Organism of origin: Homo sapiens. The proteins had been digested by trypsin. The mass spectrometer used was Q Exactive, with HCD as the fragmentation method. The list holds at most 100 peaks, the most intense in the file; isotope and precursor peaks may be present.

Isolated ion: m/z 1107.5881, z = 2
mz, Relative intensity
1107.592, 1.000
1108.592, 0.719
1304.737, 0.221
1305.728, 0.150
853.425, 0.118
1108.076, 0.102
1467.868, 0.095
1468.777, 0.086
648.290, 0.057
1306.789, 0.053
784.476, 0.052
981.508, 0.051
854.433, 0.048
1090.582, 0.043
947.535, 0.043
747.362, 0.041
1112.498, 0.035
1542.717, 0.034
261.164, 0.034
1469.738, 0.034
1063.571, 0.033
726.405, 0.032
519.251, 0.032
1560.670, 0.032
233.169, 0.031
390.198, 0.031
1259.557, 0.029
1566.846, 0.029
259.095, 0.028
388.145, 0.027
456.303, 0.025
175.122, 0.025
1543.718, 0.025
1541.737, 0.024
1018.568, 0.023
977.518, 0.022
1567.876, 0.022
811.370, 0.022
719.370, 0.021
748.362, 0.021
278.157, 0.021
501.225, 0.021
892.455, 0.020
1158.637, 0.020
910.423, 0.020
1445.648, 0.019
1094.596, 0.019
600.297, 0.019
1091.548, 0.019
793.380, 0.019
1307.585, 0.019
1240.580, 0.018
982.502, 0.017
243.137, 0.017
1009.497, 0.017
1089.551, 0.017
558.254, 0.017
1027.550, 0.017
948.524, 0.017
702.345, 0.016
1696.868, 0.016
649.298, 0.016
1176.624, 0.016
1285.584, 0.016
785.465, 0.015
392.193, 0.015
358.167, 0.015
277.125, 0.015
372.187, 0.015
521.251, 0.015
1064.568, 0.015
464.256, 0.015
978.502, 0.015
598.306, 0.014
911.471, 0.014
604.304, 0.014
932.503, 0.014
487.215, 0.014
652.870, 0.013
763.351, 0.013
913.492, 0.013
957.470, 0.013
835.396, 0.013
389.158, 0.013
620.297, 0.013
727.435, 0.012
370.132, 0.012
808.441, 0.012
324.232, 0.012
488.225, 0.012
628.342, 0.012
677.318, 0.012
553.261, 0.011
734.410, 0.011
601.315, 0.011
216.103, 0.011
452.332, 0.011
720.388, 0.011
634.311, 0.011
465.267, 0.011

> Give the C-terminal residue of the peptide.
That is lysine (K).

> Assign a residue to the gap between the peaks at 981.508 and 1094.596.
Gap: 113.088 | Match: leucine or isoleucine (L/I) | Residue mass: 113.084

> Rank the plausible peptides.
FLEEEVYPLLKPYESVMK
Est. probability: 0.99
Could also be: none close

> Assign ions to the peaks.
233.169: a2
261.164: b2
278.157: y2
324.232: PLL internal
372.187: b3-H2O
390.198: b3
464.256: y4
501.225: b4-H2O
519.251: b4
620.297: a5
648.290: b5
649.298: b5 iso1
652.870: y11 2+
719.370: a6
734.410: y12 2+
747.362: b6
748.362: b6 iso1
835.396: y7-H2O
853.425: y7
854.433: y7 iso1
910.423: b7
977.518: y16 2+
981.508: y8
1094.596: y9
1304.737: y11
1566.846: y13

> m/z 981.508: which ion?
m/z 981.508 is assigned as y8, that is, the last 8 residues (KPYESVMK), charge 1+.